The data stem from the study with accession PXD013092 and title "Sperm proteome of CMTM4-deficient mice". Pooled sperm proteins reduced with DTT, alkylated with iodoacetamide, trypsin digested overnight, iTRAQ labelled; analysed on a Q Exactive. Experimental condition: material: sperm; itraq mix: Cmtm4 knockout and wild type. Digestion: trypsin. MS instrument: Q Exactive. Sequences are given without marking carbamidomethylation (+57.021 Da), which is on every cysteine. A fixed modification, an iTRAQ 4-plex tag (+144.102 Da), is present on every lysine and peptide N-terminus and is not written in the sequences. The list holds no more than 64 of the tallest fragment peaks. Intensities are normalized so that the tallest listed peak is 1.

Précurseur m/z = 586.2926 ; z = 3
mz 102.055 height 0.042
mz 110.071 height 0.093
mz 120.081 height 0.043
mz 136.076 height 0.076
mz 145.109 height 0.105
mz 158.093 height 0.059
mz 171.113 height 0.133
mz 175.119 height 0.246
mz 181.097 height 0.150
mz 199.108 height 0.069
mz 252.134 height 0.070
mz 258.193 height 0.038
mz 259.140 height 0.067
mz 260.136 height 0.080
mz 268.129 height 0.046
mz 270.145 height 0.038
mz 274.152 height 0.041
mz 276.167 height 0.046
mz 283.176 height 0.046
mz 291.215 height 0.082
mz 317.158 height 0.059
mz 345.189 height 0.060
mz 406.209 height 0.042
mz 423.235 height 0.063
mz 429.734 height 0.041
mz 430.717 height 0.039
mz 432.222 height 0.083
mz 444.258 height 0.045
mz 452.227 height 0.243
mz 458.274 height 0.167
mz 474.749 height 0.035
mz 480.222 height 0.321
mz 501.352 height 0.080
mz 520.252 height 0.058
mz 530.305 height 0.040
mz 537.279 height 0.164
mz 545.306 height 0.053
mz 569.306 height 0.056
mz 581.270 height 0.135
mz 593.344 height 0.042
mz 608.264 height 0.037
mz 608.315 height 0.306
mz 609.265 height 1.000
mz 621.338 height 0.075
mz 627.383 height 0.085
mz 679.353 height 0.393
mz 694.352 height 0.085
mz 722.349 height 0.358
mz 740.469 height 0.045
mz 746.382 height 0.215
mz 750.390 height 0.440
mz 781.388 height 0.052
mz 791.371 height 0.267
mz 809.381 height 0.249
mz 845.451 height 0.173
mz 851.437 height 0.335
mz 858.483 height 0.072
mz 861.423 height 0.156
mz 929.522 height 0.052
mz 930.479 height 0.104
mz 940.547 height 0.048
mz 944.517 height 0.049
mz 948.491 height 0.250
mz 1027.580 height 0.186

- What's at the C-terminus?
  Arginine (R).

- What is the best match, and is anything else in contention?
  1) N(deam)GYELSPTAAANFTR: 99%

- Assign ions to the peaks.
  b4 609.265 | y7 750.390 | y6 679.353 | b5 722.349 | y8 851.437 | b3 480.222 | y5 608.315 | b6-H2O 791.371 | y9 948.491 | b6 809.381 | y1 175.119 | a3 452.227 | y4 537.279 | PT-H2O internal 181.097 | a4 581.270 | PT-CO internal 171.113 | intact tag 145.109 | y9-H2O 930.479 | a5 694.352 | b1 260.136 | immonium Y 136.076 | PTA-H2O internal 252.134 | PT internal 199.108 | y2-NH3 259.140 | y3 423.235 | b2 317.158 | y1-NH3 158.093 | y4-NH3 520.252 | a6 781.388 | y2 276.167 | immonium F 120.081 | y3-NH3 406.209 | immonium E 102.055 | PTA internal 270.145 | y9++ 474.749

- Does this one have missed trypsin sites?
  Count: 0.

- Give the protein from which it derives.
  Proteasome subunit beta type-2 (Psmb2, Q9R1P3), residues 71 to 85.

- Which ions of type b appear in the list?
  b1, b2, b3, b4, b5 and b6.